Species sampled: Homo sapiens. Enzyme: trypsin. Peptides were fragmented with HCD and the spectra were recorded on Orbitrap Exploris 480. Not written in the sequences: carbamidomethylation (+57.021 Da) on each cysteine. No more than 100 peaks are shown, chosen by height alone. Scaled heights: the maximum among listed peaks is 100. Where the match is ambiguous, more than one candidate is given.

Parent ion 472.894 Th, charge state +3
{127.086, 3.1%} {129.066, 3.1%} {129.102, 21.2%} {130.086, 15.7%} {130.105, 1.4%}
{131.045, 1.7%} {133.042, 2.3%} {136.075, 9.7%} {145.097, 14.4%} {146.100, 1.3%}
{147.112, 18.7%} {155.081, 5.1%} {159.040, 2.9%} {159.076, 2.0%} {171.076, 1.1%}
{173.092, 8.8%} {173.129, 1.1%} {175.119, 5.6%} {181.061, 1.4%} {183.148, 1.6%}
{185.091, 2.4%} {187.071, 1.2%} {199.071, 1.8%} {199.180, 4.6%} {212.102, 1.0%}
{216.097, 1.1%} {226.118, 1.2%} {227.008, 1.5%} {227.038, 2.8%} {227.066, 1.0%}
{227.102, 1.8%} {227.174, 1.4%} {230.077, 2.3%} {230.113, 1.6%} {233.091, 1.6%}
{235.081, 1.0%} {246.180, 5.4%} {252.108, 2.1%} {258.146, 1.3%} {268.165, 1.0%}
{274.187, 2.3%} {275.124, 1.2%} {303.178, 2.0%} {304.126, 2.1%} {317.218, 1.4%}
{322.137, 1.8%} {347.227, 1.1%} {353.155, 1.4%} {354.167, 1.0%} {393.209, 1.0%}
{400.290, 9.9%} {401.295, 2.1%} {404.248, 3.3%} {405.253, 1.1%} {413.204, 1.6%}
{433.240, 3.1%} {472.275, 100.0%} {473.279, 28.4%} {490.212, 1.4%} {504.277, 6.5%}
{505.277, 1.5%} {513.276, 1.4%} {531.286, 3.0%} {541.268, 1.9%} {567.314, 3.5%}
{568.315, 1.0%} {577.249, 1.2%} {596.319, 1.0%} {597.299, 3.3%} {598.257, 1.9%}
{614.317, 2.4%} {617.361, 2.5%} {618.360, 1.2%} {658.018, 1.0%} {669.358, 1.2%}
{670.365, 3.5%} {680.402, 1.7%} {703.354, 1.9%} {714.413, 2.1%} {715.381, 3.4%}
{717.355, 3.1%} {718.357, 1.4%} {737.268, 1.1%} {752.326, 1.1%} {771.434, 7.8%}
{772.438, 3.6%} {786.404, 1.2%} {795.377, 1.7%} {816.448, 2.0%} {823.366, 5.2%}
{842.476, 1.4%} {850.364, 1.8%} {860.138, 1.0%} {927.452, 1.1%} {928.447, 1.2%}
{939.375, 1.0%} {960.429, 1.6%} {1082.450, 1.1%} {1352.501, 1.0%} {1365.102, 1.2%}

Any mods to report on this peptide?
No, none to report.

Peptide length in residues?
Residues: 12.

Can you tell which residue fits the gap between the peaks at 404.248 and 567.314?
Delta = 163.066; match: tyrosine (Y) (residue mass 163.063).

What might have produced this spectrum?
TNHHSCLYSAVK - near certain, 99%

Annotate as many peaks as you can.
147.112  y1 +K
246.180  y2 +V
317.218  y3 +A
404.248  y4 +S
567.314  y5 +Y
680.402  y6 +L
927.452  y8 +SC
216.097  b2 +TN
353.155  b3 +H
490.212  b4 +H
577.249  b5 +S
737.268  b6 +C
850.364  b7 +L
129.102  y1-H2O
130.086  y1-NH3
199.071  b2-NH3
1082.450  b9-H2O
258.146  int(SAV)
304.126  int(YSA-H2O)
322.137  int(YSA)
133.042  imm. C(cam)
136.075  imm. Y
130.105  y1-H2O M+1
405.253  y4 M+1
568.315  y5 M+1
928.447  y8 M+1

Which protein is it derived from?
DNA helicase B (HELB, Q8NG08), residues 714 to 725.

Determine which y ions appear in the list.
y1, y2, y3, y4, y5, y6 and y8.